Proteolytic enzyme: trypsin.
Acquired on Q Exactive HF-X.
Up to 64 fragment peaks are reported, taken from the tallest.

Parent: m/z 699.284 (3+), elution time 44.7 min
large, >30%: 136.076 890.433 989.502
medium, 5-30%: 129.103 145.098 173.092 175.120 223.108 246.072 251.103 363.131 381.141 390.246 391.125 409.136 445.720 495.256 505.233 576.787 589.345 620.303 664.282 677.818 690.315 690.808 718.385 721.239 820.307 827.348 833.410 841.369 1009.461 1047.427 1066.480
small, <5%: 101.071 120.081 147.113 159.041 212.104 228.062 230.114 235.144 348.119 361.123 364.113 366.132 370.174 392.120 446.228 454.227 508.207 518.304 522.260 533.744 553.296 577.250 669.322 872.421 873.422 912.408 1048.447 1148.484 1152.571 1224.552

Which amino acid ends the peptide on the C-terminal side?
The residue is arginine (R).

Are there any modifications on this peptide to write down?
Yes, modified as follows: carbamidomethylation on C1, carbamidomethylation on C3 and carbamidomethylation on C13.

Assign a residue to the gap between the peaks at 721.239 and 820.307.
Measured gap 99.068 versus residue mass 99.068: a match to valine (V).

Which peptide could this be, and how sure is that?
C[Carbamidomethyl]RC[Carbamidomethyl]EDVQTGYYSC[Carbamidomethyl]NQR
Chance of being right: 99%

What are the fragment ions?
y1 (175.120); y4 (577.250); y5 (664.282); y6 (827.348); y8 (1047.427); y9 (1148.484); b5 (721.239); b5++ (361.123); b6 (820.307); imm Q (101.071); imm Y (136.076)

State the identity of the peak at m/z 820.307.
The peak at m/z 820.307 belongs to b6, i.e. the first 6 residues (CRCEDV), charge 1+.

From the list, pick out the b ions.
b5 and b6.

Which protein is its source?
Uncharacterized protein (DPMN_171461, A0A9D4IFL1, Dreissena polymorpha), residues 3238 to 3253.

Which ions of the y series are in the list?
y1, y4, y5, y6, y8 and y9.